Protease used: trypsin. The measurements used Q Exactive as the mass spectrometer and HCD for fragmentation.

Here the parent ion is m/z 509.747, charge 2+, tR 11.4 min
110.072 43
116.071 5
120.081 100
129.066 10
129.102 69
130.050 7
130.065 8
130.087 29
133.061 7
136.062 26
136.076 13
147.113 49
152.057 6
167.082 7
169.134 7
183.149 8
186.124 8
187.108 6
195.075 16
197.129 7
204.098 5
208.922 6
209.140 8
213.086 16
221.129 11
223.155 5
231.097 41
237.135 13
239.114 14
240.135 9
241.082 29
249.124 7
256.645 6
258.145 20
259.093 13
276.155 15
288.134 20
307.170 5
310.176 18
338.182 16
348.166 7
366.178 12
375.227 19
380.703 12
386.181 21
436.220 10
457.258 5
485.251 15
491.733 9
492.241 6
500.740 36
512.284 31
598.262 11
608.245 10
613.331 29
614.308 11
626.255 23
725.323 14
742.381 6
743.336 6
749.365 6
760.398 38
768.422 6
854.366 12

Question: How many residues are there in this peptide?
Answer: 8 amino acid residues.

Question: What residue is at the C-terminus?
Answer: It is lysine (K).

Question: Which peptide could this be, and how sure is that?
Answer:
1) EEFTHVEK, almost certain, 99%

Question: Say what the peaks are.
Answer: 110.07 is imm H; 120.08 is imm F; 129.10 is y1-H2O; 130.09 is y1-NH3; 147.11 is y1; 209.14 is int HV-CO; 221.13 is int FT-CO; 231.10 is a2; 237.14 is int HV; 239.11 is int TH; 241.08 is b2-H2O; 249.12 is int FT; 256.65 is y4^2; 258.15 is y2-H2O; 259.09 is b2; 276.16 is y2; 307.17 is y5^2; 338.18 is int THV; 348.17 is int HVE-H2O; 366.18 is int HVE; 375.23 is y3; 380.70 is y6^2; 386.18 is int FTH; 436.22 is y7-H2O^2; 485.25 is int FTHV; 500.74 is parent-H2O^2; 512.28 is y4; 613.33 is y5; 626.26 is b5-H2O; 725.32 is b6-H2O; 742.38 is y6-H2O; 743.34 is b6; 760.40 is y6; 854.37 is b7-H2O